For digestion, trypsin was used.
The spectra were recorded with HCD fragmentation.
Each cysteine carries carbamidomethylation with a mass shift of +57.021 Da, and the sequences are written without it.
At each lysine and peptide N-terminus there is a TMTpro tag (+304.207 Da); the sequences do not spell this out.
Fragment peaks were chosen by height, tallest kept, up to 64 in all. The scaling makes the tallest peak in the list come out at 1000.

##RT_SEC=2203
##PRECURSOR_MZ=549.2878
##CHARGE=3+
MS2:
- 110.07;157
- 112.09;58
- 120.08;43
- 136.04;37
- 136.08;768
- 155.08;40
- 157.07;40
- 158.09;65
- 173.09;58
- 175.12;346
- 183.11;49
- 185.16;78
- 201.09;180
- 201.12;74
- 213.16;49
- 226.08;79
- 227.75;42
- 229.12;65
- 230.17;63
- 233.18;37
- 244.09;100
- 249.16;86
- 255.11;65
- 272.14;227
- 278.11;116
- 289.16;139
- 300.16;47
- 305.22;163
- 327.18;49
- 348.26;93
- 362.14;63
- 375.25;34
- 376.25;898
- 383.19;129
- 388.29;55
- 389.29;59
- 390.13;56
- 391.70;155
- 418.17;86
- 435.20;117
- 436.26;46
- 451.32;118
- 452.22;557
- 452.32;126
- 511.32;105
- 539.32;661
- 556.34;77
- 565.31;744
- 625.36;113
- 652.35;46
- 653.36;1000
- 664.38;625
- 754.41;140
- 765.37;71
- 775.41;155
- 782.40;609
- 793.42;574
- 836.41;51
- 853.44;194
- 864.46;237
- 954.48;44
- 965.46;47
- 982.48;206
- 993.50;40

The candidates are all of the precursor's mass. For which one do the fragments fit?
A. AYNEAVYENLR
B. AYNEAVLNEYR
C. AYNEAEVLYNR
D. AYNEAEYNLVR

C (AYNEAEVLYNR).

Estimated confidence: 0.99
Ions assigned: imm(R-NH3) 112.09; imm(Y) 136.08; y1-NH3 158.09; internal EA-CO 173.09; y1 175.12; internal VL-CO 185.16; internal EA 201.09; internal EV-CO 201.12; internal VL 213.16; internal NE-H2O 226.08; internal EV 229.12; internal NE 244.09; y2-NH3 272.14; internal YN 278.11; y2 289.16; internal AEV 300.16; tag ion 305.22; a1 348.26; b1 376.25; y3-NH3 435.20; y3 452.22; a2 511.32; b2 539.32; y4 565.31; a3 625.36; b3 653.36; y5 664.38; a4 754.41; b4-NH3 765.37; y6-H2O 775.41; b4 782.40; y6 793.42; b5-NH3 836.41; b5 853.44; y7 864.46; a6 954.48; b6-NH3 965.46; b6 982.48; y8 993.50